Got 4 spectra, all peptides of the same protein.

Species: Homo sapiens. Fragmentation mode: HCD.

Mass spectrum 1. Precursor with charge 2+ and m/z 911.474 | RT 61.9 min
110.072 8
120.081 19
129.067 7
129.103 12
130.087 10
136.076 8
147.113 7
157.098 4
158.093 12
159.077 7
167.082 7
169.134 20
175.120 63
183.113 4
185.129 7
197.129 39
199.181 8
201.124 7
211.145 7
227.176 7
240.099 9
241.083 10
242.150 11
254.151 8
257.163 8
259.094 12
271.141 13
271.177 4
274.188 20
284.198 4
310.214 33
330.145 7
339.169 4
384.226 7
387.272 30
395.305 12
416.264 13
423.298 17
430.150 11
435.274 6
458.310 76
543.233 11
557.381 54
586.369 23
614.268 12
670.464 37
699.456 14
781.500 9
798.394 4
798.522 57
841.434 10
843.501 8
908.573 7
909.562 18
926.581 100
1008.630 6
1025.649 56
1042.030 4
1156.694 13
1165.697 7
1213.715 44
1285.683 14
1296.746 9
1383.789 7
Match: TLC(+57.02)SM(+15.99)GMVQQLVALVR, confident
Interpreted peaks:
y8: 926.581
y4: 458.310
y1: 175.120
y7: 798.522
y9: 1025.649
y5: 557.381
y11: 1213.715
b2-H2O: 197.129
y6: 670.464
y3: 387.272
y2: 274.188
y8-NH3: 909.562
y10: 1156.694
y1-NH3: 158.093
QL internal: 242.150
y7-NH3: 781.500
y12-CH4SO: 1296.746
y2-NH3: 257.163
y13-CH4SO: 1383.789
AL internal: 185.129
y9-NH3: 1008.630
LVA internal: 284.198

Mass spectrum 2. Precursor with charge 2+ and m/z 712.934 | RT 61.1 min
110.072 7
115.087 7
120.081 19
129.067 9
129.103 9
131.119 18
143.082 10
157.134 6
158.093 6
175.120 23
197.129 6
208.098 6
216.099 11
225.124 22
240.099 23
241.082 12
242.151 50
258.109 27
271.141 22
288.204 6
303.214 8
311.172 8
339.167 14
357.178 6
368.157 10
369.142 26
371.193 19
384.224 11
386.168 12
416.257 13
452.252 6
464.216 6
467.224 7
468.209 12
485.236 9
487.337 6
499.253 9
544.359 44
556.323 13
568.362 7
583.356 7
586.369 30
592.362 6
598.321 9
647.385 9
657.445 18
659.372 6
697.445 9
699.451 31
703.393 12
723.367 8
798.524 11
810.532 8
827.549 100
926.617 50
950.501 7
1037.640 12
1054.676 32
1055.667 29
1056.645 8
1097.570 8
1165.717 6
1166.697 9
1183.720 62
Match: IQEQVLGLGALRK, confident
Interpreted peaks:
y8: 827.549
y11: 1183.720
b2: 242.151
y9: 926.617
y5: 544.359
y10: 1054.676
QE internal: 258.109
QE-H2O internal: 240.099
b2-NH3: 225.124
b3: 371.193
y6: 657.445
EQV-H2O internal: 339.167
QEQ internal: 386.168
QEQ-H2O internal: 368.157
y1-H2O: 129.103
y12-H2O^2+: 647.385
b4: 499.253
b5: 598.321
y11-NH3: 1166.697
GA internal: 129.067
QEQV internal: 485.236
y2: 303.214
y11-H2O^2+: 583.356
y11-H2O: 1165.717
EQV internal: 357.178
y4: 487.337
y11^2+: 592.362

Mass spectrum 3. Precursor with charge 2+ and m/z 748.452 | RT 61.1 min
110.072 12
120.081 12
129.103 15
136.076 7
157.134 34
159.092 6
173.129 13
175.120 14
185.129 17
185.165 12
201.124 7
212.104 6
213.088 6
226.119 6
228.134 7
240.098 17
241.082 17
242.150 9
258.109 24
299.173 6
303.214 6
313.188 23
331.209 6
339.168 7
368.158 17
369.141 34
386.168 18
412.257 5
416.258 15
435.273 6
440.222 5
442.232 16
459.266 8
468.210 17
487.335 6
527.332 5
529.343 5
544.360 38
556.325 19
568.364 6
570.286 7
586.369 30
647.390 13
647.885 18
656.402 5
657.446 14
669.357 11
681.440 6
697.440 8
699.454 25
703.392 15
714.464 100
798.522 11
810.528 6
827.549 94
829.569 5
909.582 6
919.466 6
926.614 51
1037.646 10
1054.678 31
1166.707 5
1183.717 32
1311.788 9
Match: AIQEQVLGLGALRK, confident
Interpreted peaks:
y7: 714.464
y8: 827.549
y9: 926.614
y5: 544.360
a2: 157.134
y11: 1183.717
y10: 1054.678
QE internal: 258.109
b3: 313.188
QEQ internal: 386.168
y12-NH3^2+: 647.885
QE-H2O internal: 240.098
QEQ-H2O internal: 368.158
b2: 185.129
b4: 442.232
y1-H2O: 129.103
y6: 657.446
y12-H2O^2+: 647.390
b6: 669.357
y10-NH3: 1037.646
IQ internal: 242.150
y12: 1311.788
y7-NH3: 697.440
b5: 570.286
QV internal: 228.134
y8-NH3: 810.528
y4: 487.335
y2: 303.214
GLGA internal: 299.173
y9-NH3: 909.582
y11-NH3: 1166.707
y5-NH3: 527.332
y12^2+: 656.402

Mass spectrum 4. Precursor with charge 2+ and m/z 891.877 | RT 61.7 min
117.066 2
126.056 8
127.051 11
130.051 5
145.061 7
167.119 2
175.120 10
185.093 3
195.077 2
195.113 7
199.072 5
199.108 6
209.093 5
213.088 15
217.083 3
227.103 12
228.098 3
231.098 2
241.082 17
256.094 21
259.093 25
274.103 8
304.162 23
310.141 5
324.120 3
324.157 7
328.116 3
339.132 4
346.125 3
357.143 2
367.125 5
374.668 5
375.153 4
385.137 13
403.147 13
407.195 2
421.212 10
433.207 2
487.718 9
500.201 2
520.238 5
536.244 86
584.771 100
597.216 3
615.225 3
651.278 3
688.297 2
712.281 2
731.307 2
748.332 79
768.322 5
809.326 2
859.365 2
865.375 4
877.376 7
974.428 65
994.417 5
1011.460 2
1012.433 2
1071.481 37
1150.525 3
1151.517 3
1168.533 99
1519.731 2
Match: GSEEPDPPPEPMSEER, confident
Interpreted peaks:
y10^2+: 584.771
y10: 1168.533
y9^2+: 536.244
y6: 748.332
y8: 974.428
y9: 1071.481
EE internal: 259.093
y2: 304.162
b3-H2O: 256.094
EE-H2O internal: 241.082
PD internal: 213.088
b4-H2O: 385.137
b4: 403.147
EP internal: 227.103
b2-H2O: 127.051
y1: 175.120
PPPE internal: 421.212
y8^2+: 487.718
b3: 274.103
PP internal: 195.113
b2: 145.061
y7: 877.376
PPE internal: 324.157
EP-CO internal: 199.108
y4: 520.238
EP-H2O internal: 209.093
SE-H2O internal: 199.072
PDP internal: 310.141
a4: 375.153
SEE internal: 346.125
SE internal: 217.083
y10-NH3: 1151.517
b6-H2O: 597.216
y5: 651.278
PD-CO internal: 185.093
SEE-H2O internal: 328.116
y10-H2O: 1150.525
b6: 615.225
b5: 500.201
y6-NH3: 731.307
y7-H2O: 859.365
PP-CO internal: 167.119
a2: 117.066
EE-CO internal: 231.098
b8: 809.326
b7: 712.281
y3: 433.207
PDPP internal: 407.195

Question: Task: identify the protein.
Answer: Hsp70-binding protein 1 (HSPBP1, Q9NZL4).

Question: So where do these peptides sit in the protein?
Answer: GSEEPDPPPEPMSEER (56-71), AIQEQVLGLGALRK (178-191), IQEQVLGLGALRK (179-191), TLCSMGMVQQLVALVR (267-282).

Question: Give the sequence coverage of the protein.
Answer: The peptides cover 46 of the 359 residues, i.e. 13%.